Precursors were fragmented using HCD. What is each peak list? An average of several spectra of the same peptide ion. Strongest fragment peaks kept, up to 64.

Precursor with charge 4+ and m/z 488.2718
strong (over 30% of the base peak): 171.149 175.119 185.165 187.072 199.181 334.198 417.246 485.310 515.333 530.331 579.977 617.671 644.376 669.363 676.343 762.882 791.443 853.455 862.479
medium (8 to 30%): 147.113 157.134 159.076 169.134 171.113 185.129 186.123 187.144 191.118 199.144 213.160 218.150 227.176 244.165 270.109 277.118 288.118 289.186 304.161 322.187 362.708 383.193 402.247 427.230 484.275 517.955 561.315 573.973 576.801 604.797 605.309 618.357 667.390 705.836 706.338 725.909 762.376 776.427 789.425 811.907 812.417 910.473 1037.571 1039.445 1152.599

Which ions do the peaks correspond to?
AL-CO internal at 157.134; GE-CO internal at 159.076; LG internal at 171.113; y_1 at 175.119; AL internal at 185.129; a_2 at 185.165; GE internal at 187.072; IL-CO internal at 199.181; b_2 at 213.160; IL internal at 227.176; GET-H2O internal at 270.109; GET internal at 288.118; y_2 at 304.161; y_5^2 at 334.198; y_3 at 417.246; y_7^2 at 427.230; y_12^3 at 484.275; y_13^3 at 517.955; y_4 at 530.331; y_10^2 at 576.801; y_15^3 at 579.977; y_16^3 at 617.671; y_5 at 667.390; y_11^2 at 669.363; y_12^2 at 725.909; y_13^2 at 776.427; y_7 at 853.455; y_9 at 1037.571; y_10 at 1152.599

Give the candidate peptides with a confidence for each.
- VLGETIK[Carbamidomethyl]DALGEHILER 90%
- VLGETIKD[Carbamidomethyl]ALGEHILER 10%

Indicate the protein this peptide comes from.
Phosphoenolpyruvate carboxylase (ppc, P00864), residues 18 to 34.

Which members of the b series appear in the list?
b2.

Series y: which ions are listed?
y1, y2, y3, y4, y5, y7, y9, y10, y11, y12, y13, y15 and y16.